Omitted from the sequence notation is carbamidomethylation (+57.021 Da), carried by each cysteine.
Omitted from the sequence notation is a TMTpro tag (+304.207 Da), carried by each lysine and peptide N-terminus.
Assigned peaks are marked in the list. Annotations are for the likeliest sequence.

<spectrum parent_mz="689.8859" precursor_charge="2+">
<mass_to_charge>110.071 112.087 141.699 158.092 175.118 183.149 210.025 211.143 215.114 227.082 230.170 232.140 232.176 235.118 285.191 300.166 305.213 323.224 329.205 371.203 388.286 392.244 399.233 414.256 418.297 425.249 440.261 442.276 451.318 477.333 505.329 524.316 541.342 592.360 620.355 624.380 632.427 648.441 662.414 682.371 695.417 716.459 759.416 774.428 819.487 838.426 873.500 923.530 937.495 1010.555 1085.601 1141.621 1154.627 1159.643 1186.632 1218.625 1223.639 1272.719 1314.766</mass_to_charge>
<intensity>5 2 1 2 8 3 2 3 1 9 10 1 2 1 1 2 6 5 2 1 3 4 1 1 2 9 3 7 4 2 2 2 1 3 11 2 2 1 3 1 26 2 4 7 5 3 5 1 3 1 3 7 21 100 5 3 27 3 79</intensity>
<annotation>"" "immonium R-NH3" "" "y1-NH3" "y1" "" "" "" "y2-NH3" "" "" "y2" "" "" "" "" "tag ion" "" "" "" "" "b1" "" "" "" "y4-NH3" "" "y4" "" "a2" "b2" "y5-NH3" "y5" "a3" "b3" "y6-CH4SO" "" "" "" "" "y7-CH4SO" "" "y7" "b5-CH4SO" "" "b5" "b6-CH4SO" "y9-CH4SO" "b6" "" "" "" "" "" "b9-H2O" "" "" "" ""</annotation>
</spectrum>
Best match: SIDAM[+15.9949]VPIGR
Conf.: confident
Mods: oxidation on M5
Formula: C53[13C]7H104N14[15N]2O18S
Theoretical neutral mass: 1377.7611 Da
Intensity explained: 27%
Bond coverage: 7 of 9
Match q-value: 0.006
Neutral mass: 1377.757 Da
Residues the ladder does not order: A4-M5, P7-I8

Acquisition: The digest was prepared with trypsin. The instrument used was Orbitrap Exploris 480. The peak lists were processed by MaxQuant, which moves fragments of known charge to their 1+ m/z.